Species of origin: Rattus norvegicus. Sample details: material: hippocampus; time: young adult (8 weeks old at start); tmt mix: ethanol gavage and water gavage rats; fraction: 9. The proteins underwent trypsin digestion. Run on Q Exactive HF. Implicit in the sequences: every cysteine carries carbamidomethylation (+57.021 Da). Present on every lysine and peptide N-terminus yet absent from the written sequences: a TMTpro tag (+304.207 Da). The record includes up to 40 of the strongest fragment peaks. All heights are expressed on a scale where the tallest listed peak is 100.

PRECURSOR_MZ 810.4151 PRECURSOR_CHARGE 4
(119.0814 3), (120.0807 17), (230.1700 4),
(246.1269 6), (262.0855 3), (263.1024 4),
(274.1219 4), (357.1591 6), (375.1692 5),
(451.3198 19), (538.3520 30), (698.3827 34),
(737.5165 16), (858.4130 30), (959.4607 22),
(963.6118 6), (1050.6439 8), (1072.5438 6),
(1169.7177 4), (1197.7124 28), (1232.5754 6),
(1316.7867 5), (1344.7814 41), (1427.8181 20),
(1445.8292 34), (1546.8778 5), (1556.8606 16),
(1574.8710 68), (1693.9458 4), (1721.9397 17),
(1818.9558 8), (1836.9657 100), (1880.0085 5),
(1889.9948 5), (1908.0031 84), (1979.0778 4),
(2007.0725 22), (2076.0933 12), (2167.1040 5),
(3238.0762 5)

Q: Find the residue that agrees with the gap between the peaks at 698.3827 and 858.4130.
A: Spacing 160.0303 -> cysteine (C) with carbamidomethylation, residue mass 160.0306.

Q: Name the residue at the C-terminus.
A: Lysine, i.e. K.

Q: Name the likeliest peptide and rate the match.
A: KPESFFTEFDAVCLTCCSK (0.99)

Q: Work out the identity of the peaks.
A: {"y1 +K": 451.3198, "y2 +S": 538.3520, "y3 +C": 698.3827, "y4 +C": 858.4130, "y5 +T": 959.4607, "y6 +L": 1072.5438, "y7 +C": 1232.5754, "b1 +K": 737.5165, "b3 +PE": 963.6118, "b4 +S": 1050.6439, "b5 +F": 1197.7124, "b6 +F": 1344.7814, "b7 +T": 1445.8292, "b8 +E": 1574.8710, "b9 +F": 1721.9397, "b10 +D": 1836.9657, "b11 +A": 1908.0031, "b12 +V": 2007.0725, "b13 +C": 2167.1040, "b7-H2O": 1427.8181, "b8-H2O": 1556.8606, "b10-H2O": 1818.9558, "b11-H2O": 1889.9948, "a5": 1169.7177, "a6": 1316.7867, "a8": 1546.8778, "a9": 1693.9458, "a11": 1880.0085, "a12": 1979.0778, "CL-CO internal": 246.1269, "TC internal": 262.0855, "FD internal": 263.1024, "CL internal": 274.1219, "CLT-H2O internal": 357.1591, "CLT internal": 375.1692, "immonium F": 120.0807}

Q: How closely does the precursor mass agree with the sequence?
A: The theoretical m/z is 810.4155, which gives an error of -0.5 ppm.